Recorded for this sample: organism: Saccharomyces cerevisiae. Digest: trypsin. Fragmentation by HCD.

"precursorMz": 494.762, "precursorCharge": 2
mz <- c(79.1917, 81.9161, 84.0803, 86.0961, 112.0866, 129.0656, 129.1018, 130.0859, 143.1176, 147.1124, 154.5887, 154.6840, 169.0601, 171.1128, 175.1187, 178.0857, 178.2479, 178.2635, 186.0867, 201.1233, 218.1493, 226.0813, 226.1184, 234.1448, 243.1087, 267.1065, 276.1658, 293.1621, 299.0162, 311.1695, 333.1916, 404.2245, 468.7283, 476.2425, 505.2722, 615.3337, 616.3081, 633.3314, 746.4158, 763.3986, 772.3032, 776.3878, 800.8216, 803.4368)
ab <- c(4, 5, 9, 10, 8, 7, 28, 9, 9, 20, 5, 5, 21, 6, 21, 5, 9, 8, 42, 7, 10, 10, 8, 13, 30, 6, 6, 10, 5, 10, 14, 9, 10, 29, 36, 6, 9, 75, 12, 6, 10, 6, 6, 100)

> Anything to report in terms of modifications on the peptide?
No, nothing to report.

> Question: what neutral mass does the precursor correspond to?
987.509 Da = 2 × (m/z − 1.00728).

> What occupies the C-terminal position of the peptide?
Arginine [R].

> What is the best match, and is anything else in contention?
* GQGIQTQTR 99%

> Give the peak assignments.
y1 = 175.1187, y2 = 276.1658, y3 = 404.2245, y4 = 505.2722, y5 = 633.3314, y6 = 746.4158, y7 = 803.4368, b2 = 186.0867, b3 = 243.1087, y5-17 = 616.3081, b2-17 = 169.0601, b3-17 = 226.0813, internal-GI-28 = 143.1176, internal-GI = 171.1128, immonium L/I = 86.0961, immonium R-17 = 112.0866

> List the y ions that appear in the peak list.
y1, y2, y3, y4, y5, y6 and y7.

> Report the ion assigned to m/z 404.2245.
m/z: 404.2245 | Ion: y3 | Description: the last 3 residues (QTR), charge 1+

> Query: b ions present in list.
b2 and b3.

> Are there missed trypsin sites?
None present.